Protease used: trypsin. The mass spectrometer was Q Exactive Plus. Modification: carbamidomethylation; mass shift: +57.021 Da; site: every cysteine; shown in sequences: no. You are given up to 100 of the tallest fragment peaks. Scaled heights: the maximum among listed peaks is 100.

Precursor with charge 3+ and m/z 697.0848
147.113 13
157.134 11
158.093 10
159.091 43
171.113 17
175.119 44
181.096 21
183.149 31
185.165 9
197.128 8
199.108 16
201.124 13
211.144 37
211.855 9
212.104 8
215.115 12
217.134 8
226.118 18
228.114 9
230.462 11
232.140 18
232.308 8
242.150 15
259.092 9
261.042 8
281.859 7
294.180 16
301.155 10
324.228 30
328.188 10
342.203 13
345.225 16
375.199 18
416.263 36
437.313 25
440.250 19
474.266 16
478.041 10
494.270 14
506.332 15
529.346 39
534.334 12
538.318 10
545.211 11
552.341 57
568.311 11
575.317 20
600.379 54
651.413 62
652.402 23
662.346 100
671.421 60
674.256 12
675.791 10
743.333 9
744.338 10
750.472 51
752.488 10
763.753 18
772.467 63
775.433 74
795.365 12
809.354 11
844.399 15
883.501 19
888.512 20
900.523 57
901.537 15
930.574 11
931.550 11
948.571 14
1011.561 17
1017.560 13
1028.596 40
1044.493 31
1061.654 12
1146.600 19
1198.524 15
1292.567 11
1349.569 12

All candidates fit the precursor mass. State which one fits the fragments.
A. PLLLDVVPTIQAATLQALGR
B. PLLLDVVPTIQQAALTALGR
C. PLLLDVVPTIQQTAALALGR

C, sequence PLLLDVVPTIQQTAALALGR. Matched ions (b and y): 15 for A, 16 for B and 19 for C.

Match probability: 99%
Peak assignments: 158.09 [y1-NH3+]; 171.11 [internal-LG]; 175.12 [y1+]; 181.10 [internal-PT-H2O]; 183.15 [a2+]; 197.13 [internal-VP]; 199.11 [internal-PT]; 211.14 [b2+]; 215.12 [y2-NH3+]; 232.14 [y2+]; 242.15 [internal-IQ]; 324.23 [b3+]; 328.19 [internal-LDV]; 342.20 [internal-LLD]; 345.23 [y3+]; 416.26 [y4+]; 437.31 [b4+]; 440.25 [internal-PTIQ]; 529.35 [y5+]; 534.33 [b5-H2O+]; 552.34 [b5+]; 568.31 [internal-PTIQQ]; 600.38 [y6+]; 651.41 [b6+]; 671.42 [y7+]; 750.47 [b7+]; 772.47 [y8+]; 883.50 [y17++]; 900.52 [y9+]; 930.57 [b9-H2O+]; 931.55 [y18-NH3++]; 948.57 [b9+]; 1011.56 [y10-NH3+]; 1028.60 [y10+]; 1061.65 [b10+]